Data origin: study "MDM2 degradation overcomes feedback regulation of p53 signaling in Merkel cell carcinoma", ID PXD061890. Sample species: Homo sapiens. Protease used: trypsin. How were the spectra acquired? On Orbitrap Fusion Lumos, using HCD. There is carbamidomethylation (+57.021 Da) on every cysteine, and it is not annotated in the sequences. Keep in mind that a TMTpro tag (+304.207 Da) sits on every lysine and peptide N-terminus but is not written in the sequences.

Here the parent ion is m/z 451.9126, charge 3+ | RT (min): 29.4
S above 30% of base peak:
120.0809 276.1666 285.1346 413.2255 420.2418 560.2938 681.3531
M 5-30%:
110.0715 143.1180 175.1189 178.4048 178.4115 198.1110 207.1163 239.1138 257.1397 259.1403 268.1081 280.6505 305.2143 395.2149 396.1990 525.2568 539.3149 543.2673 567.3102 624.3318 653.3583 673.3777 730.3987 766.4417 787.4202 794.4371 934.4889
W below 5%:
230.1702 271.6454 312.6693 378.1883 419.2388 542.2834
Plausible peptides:
- DFGGIFHTR | 99%
Molecular formula: C56[13C]7H93N15[15N]2O16
Bonds covered: 8 of 8
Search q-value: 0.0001
Taxon: Homo sapiens
Measured neutral mass: 1352.716 Da
Stretches of unproven order: none
Assignments: b4 681.3531, imm. F 120.0809, y4 560.2938, b1 420.2418, y3 413.2255, y2 276.1666, internal FH 285.1346, y1 175.1189, y3^2 207.1163, b3 624.3318, imm. H 110.0715, b2 567.3102, y7 787.4202, a5 766.4417, y4^2 280.6505, y6 730.3987, a4 653.3583, b5 794.4371, y3-H2O^2 198.1110, y8 934.4889, y3-NH3 396.1990, y4-NH3 543.2673, internal HT 239.1138, internal FH-CO 257.1397, y3-H2O 395.2149, y5 673.3777, whole tag 305.2143, a2 539.3149, y2-NH3 259.1403, y4-H2O 542.2834, y4-H2O^2 271.6454